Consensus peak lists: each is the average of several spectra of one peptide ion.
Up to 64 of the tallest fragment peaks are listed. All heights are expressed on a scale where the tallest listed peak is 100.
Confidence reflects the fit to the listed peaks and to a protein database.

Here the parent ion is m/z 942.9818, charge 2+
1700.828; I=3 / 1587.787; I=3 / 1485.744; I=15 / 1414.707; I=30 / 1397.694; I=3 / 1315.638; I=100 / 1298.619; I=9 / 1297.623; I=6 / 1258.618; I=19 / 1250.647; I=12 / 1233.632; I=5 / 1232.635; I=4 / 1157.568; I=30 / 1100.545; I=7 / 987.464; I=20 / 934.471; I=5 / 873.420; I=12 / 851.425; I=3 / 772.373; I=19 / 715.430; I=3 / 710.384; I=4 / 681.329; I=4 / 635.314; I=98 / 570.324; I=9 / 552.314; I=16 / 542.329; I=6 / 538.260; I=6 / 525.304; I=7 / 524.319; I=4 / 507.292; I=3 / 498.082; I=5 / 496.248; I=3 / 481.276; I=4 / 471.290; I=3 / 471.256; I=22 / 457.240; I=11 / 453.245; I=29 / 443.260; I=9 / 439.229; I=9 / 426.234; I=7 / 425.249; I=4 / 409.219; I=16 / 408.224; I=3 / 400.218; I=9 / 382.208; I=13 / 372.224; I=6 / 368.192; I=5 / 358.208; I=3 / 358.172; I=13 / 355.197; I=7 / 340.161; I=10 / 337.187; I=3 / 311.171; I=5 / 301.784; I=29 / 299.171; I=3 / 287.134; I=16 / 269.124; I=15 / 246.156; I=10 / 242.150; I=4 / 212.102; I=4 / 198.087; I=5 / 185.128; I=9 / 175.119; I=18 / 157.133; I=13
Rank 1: ALGGTAVGTGLNTHPEYAR
Conf.: very strong
Mods: none
Cleavages seen: 17 of 18
Source protein: Fumarate hydratase class II (fumC, P05042)
Protein positions: 226-244
Stretches of unproven order: A1-L2
Assignments:
1700.828; I=3 <y_17> / 1587.787; I=3 <none> / 1485.744; I=15 <y_14> / 1414.707; I=30 <y_13> / 1397.694; I=3 <none> / 1315.638; I=100 <y_12> / 1298.619; I=9 <y_12-NH3> / 1297.623; I=6 <y_12-H2O> / 1258.618; I=19 <y_11> / 1250.647; I=12 <b_14> / 1233.632; I=5 <b_14-NH3> / 1232.635; I=4 <b_14-H2O> / 1157.568; I=30 <y_10> / 1100.545; I=7 <y_9> / 987.464; I=20 <y_8> / 934.471; I=5 <precursor-NH3 2+> / 873.420; I=12 <y_7> / 851.425; I=3 <none> / 772.373; I=19 <y_6> / 715.430; I=3 <none> / 710.384; I=4 <b_9-H2O> / 681.329; I=4 <none> / 635.314; I=98 <y_5> / 570.324; I=9 <b_7> / 552.314; I=16 <b_7-H2O> / 542.329; I=6 <a_7> / 538.260; I=6 <y_4> / 525.304; I=7 <none> / 524.319; I=4 <none> / 507.292; I=3 <none> / 498.082; I=5 <none> / 496.248; I=3 <none> / 481.276; I=4 <none> / 471.290; I=3 <none> / 471.256; I=22 <b_6> / 457.240; I=11 <none> / 453.245; I=29 <b_6-H2O> / 443.260; I=9 <a_6> / 439.229; I=9 <none> / 426.234; I=7 <none> / 425.249; I=4 <none> / 409.219; I=16 <y_3> / 408.224; I=3 <none> / 400.218; I=9 <b_5> / 382.208; I=13 <b_5-H2O> / 372.224; I=6 <a_5> / 368.192; I=5 <none> / 358.208; I=3 <none> / 358.172; I=13 <none> / 355.197; I=7 <none> / 340.161; I=10 <none> / 337.187; I=3 <none> / 311.171; I=5 <none> / 301.784; I=29 <none> / 299.171; I=3 <b_4> / 287.134; I=16 <internal GGTA> / 269.124; I=15 <none> / 246.156; I=10 <y_2> / 242.150; I=4 <b_3> / 212.102; I=4 <none> / 198.087; I=5 <none> / 185.128; I=9 <b_2> / 175.119; I=18 <y_1> / 157.133; I=13 <a_2>

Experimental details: The specimen is from Escherichia coli. Fragmentation was done with HCD.